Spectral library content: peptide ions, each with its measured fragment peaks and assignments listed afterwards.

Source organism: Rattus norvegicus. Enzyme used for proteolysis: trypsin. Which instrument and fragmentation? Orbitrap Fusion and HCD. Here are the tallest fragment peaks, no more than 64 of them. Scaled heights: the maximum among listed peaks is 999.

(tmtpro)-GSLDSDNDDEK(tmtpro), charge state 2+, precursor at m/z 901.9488
(677.378, 999) <b4>; (230.170, 850); (451.320, 793) <y1>; (580.362, 761) <y2>; (305.214, 591) <intact tag>; (879.437, 587) <b6>; (695.389, 569) <y3>; (562.352, 467) <b3>; (449.267, 410) <b2>; (1642.755, 408)
(1223.534, 404) <b9>; (233.180, 392); (1126.518, 382) <y7>; (924.459, 381) <y5>; (362.236, 368) <b1>; (1108.506, 353) <b8>; (1647.772, 319); (232.177, 244); (548.299, 210); (1646.765, 207)
(637.383, 197); (534.357, 194) <a3>; (388.288, 176); (1645.765, 174); (173.499, 165); (1352.578, 155) <b10>; (810.417, 153) <y4>; (1498.681, 137); (1624.735, 131); (764.409, 124) <b5>
(421.273, 122) <a2>; (1628.750, 122); (419.258, 120); (1641.757, 119); (1241.545, 111) <y8>; (892.941, 103) <precursor-H2O 2+>; (993.479, 101) <b7>; (179.170, 94); (520.306, 94); (1370.589, 89)
(1166.526, 86); (907.432, 79) <y5-NH3>; (1039.485, 79) <y6>; (866.454, 72); (971.403, 71); (845.954, 68); (937.456, 68); (173.149, 67); (970.396, 67); (966.380, 66)
(1627.743, 66); (1570.718, 65); (248.193, 59); (175.156, 59); (334.240, 57) <a1>; (1441.663, 54) <y10>; (972.395, 54); (392.246, 50); (1354.630, 50) <y9>; (752.412, 49)
(787.369, 47); (453.286, 47); (431.257, 47) <b2-H2O>; (1206.518, 45) <b9-NH3>
Match confidence: very strong

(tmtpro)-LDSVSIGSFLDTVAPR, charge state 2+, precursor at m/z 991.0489
(543.325, 999) <y5>; (305.214, 520) <intact tag>; (418.298, 491) <b1>; (1449.776, 474); (451.320, 447); (533.325, 441) <b2>; (120.081, 351) <Imm-F>; (173.498, 323); (230.170, 322); (255.145, 297) <y2-NH3>
(620.357, 278) <b3>; (1821.959, 269); (1825.969, 262); (760.451, 259); (136.076, 235); (404.283, 220); (1263.676, 216); (272.172, 200) <y2>; (663.309, 200); (348.257, 196)
(1063.559, 183) <y10 M+1>; (1820.958, 181); (806.457, 181) <b5>; (173.502, 179); (719.426, 176) <b4>; (1448.775, 167) <y14>; (175.119, 161) <y1>; (388.288, 150); (233.180, 144); (1824.965, 143)
(156.077, 141); (788.448, 139) <b5-H2O>; (1062.556, 138) <y10>; (343.209, 137) <y3>; (390.304, 132) <a1>; (1052.560, 131); (169.134, 124); (548.374, 121); (516.233, 114); (155.082, 108)
(376.288, 106); (691.431, 106) <a4>; (982.542, 105) <precursor-NH3 2+>; (201.123, 105); (258.108, 102); (923.517, 96); (183.149, 95); (227.103, 93); (1804.942, 91); (197.128, 90)
(298.140, 90); (1262.675, 85) <y12>; (420.241, 85); (462.764, 84); (632.393, 84); (489.335, 83); (1176.641, 83); (1564.804, 81); (323.225, 80); (199.108, 80)
(499.297, 78); (743.460, 77); (274.119, 76); (303.145, 76)
Match confidence: very strong